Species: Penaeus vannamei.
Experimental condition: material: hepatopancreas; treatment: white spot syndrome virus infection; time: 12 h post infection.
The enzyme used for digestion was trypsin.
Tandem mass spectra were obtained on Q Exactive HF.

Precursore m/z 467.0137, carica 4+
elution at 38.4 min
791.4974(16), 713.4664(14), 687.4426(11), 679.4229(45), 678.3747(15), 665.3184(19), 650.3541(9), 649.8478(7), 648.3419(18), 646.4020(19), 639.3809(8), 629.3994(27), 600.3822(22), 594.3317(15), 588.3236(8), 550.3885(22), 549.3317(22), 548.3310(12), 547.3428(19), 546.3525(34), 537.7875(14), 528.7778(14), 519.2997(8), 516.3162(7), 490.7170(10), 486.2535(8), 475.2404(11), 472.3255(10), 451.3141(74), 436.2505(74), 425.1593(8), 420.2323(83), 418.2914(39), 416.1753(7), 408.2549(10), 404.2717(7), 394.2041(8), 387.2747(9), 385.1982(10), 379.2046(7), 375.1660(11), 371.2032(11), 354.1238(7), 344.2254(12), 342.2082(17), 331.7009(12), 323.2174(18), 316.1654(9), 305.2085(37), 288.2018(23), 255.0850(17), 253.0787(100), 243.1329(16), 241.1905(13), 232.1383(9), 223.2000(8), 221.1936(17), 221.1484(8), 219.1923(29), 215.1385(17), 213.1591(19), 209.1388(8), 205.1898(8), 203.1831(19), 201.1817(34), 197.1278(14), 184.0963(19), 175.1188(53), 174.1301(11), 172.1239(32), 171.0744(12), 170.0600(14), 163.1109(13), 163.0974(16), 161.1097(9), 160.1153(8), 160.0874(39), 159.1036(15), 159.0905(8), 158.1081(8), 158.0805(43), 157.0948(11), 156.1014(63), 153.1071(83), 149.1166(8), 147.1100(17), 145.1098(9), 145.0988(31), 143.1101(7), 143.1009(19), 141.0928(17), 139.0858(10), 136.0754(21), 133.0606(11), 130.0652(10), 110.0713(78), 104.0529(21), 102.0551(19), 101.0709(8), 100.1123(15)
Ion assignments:
451.3141  y(1) +K(+304.21)
550.3885  y(2) +V
687.4426  y(3) +H
344.2254  y(3) 2+
537.7875  y(6) 2+ +EEE
594.3317  y(7) 2+ +I
436.2505  b(1) +(+304.21)-M
549.3317  b(2) +L
678.3747  b(3) +E
528.7778  y(6)-H2O 2+
649.8478  y(8)-H2O 2+
408.2549  a(1)
102.0551  imm E
104.0529  imm M
110.0713  imm H
305.2085  cleaved tag
650.3541  y(8)-H2O 2+ 13C
Top hit: (+304.21)-MLEIEEEHVK(+304.21) [firm]
Formula: C68[13C]14H137N19[15N]2O25S; Bonds covered: 7 of 9; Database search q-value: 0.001; Species: Penaeus vannamei; Observed mass: 1864.026 Da